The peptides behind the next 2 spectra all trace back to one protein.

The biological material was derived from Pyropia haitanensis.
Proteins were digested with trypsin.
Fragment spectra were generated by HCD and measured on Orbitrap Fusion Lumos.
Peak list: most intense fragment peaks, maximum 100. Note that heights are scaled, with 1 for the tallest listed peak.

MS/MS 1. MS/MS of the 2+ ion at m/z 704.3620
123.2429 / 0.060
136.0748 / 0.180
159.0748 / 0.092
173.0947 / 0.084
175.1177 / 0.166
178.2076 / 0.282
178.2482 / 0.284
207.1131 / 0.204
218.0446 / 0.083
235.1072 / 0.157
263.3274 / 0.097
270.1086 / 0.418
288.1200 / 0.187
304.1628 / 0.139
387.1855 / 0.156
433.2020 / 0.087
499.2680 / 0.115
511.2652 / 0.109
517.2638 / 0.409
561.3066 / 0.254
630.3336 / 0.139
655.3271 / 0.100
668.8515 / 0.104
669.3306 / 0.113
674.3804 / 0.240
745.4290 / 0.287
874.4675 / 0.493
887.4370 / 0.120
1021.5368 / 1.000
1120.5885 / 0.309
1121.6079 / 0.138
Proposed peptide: ASEVFEAIKEER (99%)
Annotation:
175.1177 → y1
304.1628 → y2
433.2020 → y3
561.3066 → y4
674.3804 → y5
745.4290 → y6
874.4675 → y7
1021.5368 → y8
511.2652 → y8++
1120.5885 → y9
668.8515 → y11++
159.0748 → b2
288.1200 → b3
387.1855 → b4
270.1086 → b3-H2O

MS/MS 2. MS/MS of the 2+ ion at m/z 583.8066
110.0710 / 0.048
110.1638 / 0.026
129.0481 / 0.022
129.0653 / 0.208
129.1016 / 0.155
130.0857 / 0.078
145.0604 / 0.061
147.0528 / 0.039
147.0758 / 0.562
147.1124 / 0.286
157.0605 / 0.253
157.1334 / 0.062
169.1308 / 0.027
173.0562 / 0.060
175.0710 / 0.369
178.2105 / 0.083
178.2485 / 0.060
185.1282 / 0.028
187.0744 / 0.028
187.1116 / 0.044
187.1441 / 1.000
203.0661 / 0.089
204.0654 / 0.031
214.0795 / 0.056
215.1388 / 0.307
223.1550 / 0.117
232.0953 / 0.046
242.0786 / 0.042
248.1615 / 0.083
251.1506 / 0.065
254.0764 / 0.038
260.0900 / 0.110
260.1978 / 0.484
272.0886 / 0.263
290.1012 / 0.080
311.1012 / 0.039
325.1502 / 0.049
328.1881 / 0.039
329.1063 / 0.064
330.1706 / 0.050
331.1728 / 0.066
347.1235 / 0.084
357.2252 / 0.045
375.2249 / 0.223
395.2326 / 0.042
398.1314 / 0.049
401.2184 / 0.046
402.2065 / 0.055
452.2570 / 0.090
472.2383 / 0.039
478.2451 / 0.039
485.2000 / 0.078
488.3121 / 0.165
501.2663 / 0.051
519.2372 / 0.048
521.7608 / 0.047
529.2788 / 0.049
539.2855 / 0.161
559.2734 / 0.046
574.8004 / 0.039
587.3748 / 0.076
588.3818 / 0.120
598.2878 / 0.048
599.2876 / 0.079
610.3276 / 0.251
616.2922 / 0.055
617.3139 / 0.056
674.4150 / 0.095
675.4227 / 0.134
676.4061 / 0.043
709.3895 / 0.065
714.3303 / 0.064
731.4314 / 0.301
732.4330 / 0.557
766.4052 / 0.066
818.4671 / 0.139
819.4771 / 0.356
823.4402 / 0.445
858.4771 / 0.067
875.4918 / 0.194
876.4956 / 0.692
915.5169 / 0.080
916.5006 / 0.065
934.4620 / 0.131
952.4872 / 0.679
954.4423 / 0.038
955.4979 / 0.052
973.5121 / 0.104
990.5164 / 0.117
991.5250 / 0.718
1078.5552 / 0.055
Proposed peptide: TLEGGVASGFTK (99%)
Annotation:
147.1124 → y1
248.1615 → y2
395.2326 → y3
452.2570 → y4
539.2855 → y5
610.3276 → y6
709.3895 → y7
766.4052 → y8
823.4402 → y9
952.4872 → y10
215.1388 → b2
129.1016 → y1-H2O
130.0857 → y1-NH3
934.4620 → y10-H2O
187.1441 → a2
574.8004 → precursor-H2O++
Another precursor seems to contribute: SSDGSGSVLDIK (2+), giving b2 175.0710, y2 260.1978, b3 290.1012, b4 347.1235, y3 375.2249, y4 488.3121, y6 674.4150, y7 731.4314, y8 818.4671, y9 875.4918, y10 990.5164

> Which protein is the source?
Uncharacterized protein (I4F81_006535, A0ACC3C292, Pyropia yezoensis).

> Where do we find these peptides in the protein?
TLEGGVASGFTK (144-155), ASEVFEAIKEER (217-228).

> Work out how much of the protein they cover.
Covered residues: 24/378 (6%).